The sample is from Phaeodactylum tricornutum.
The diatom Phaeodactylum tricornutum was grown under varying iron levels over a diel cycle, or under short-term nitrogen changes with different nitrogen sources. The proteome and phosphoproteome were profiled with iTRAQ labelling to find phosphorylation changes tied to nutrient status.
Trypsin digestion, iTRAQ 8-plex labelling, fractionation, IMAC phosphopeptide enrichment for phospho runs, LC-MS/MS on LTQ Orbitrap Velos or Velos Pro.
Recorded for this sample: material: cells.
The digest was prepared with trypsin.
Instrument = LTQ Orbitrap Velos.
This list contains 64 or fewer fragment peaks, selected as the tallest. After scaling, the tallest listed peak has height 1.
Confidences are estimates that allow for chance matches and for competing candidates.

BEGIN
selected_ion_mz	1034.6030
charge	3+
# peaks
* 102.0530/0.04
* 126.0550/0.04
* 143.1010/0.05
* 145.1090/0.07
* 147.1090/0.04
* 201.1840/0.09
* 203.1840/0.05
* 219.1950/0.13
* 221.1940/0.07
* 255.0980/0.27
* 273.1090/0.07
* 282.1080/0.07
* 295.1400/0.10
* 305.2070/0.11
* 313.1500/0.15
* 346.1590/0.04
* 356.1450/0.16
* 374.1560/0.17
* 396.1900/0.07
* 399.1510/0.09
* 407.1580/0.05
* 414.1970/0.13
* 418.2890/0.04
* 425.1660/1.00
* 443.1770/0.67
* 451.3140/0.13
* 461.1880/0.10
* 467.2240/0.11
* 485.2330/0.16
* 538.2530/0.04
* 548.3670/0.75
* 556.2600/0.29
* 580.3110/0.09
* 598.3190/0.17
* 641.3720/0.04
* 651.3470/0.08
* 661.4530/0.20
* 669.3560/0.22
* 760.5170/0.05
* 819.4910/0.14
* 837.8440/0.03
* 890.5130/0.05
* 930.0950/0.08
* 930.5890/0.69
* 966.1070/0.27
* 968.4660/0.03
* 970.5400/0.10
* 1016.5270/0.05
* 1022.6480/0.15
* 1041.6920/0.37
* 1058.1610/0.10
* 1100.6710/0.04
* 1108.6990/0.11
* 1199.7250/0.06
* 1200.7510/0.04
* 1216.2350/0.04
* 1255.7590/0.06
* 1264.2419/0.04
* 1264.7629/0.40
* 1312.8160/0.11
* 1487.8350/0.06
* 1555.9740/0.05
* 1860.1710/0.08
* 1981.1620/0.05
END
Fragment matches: y1+ (451.3140); y2+ (548.3670); y3+ (661.4530); y4+ (760.5170); y7+ (1041.6920); y12+ (1860.1710); y12++ (930.5890); y13++ (966.1070); y14++ (1022.6480); y15++ (1058.1610); y16++ (1108.6990); y18++ (1216.2350); y19++ (1264.7629); b2+ (273.1090); b3+ (374.1560); b4+ (461.1880); y19-H2O++ (1255.7590); b2-H2O+ (255.0980); b3-H2O+ (356.1450); b4-H2O+ (443.1770); b5-H2O+ (556.2600); a3+ (346.1590); int(PSQ-H2O) (295.1400); int(PSQ) (313.1500); int(PSQT) (414.1970); int(PSQTA) (485.2330); int(PSQTAL) (598.3190); imm. E (102.0530)
Proposed sequence: [Acetyl]-TETSLPSQTALAPSTTK[iTRAQ8plex]PALVLPK[iTRAQ8plex]
Chance of being right: 99%
Could also be: none
PTMs: acetylation on the N-terminus, an iTRAQ 8-plex tag on K17 and an iTRAQ 8-plex tag on K24 | Molecular formula: C125[13C]14H237N33[15N]2O43 | Share of listed intensity explained: 63% | Cleavages seen: 15 of 23 | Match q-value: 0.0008 | Protein match: Uncharacterized protein (PTTT1_LOCUS33076, A0A8J9T7C7) | Residues: 2-25 | Precursor neutral mass: 3100.787 Da